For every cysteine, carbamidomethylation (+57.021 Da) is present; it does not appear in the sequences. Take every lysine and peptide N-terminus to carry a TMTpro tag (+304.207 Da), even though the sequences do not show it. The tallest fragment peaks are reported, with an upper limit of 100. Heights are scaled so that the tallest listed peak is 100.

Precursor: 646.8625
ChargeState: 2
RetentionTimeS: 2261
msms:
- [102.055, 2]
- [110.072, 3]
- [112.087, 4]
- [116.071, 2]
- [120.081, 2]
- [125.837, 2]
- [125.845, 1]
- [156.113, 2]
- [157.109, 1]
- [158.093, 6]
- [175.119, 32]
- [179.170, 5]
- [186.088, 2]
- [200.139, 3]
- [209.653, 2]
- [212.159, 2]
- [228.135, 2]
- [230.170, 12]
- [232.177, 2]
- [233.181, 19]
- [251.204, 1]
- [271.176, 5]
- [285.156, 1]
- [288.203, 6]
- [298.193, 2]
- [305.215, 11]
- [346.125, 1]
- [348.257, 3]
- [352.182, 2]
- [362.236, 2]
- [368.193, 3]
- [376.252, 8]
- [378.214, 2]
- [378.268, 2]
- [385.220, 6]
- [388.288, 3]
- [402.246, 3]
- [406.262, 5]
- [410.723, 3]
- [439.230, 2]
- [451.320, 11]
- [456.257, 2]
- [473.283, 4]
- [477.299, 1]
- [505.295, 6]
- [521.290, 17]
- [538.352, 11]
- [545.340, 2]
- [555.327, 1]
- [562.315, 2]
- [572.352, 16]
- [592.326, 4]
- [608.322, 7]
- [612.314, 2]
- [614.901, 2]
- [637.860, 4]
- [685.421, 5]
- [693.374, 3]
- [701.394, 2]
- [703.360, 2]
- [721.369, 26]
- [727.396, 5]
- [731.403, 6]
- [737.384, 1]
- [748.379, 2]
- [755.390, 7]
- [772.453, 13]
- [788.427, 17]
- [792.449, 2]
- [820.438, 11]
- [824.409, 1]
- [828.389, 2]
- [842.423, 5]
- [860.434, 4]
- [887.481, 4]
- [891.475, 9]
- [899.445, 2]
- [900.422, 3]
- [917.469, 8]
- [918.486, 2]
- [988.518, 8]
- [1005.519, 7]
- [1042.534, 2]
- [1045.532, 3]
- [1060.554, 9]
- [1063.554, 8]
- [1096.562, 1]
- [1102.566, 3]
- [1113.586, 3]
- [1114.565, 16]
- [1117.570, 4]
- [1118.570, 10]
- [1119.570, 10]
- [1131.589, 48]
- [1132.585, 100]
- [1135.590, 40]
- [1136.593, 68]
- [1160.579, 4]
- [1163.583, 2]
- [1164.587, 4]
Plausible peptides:
* AESEVANLR: very high
Mods: only the fixed ones
Formula: C48[13C]7H94N14[15N]2O19
Precursor error: +3.7 ppm
Intensity explained: 28%
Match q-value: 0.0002
From protein: Periplakin (PPL, O60437)
Position in protein: 1184-1192
Taxon: Homo sapiens
Precursor neutral mass: 1291.710 Da
Assignments: 175.119 y1; 721.369 b4; 788.427 y7; 572.352 y5; 820.438 b5; 305.215 cleaved tag; 891.475 b6; 917.469 y8; 376.252 b1; 1005.519 b7; 385.220 y3-NH3; 505.295 b2; 288.203 y2; 158.093 y1-NH3; 271.176 y2-NH3; 473.283 y4; 592.326 b3; 637.860 parent-H2O²⁺; 112.087 imm(R-NH3); 348.257 a1; 402.246 y3; 693.374 a4; 701.394 y6; 102.055 imm(E); 456.257 y4-NH3; 703.360 b4-H2O; 346.125 internal ESE; 157.109 y1-H2O; 285.156 internal VAN; 477.299 a2; 555.327 y5-NH3

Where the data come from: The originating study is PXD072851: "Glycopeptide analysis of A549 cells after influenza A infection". Experimental condition: organism: Homo sapiens; influenza A virus; strain: A549; material: cells; fraction: F14. Enzyme used for proteolysis: trypsin. Tandem mass spectra were obtained by HCD.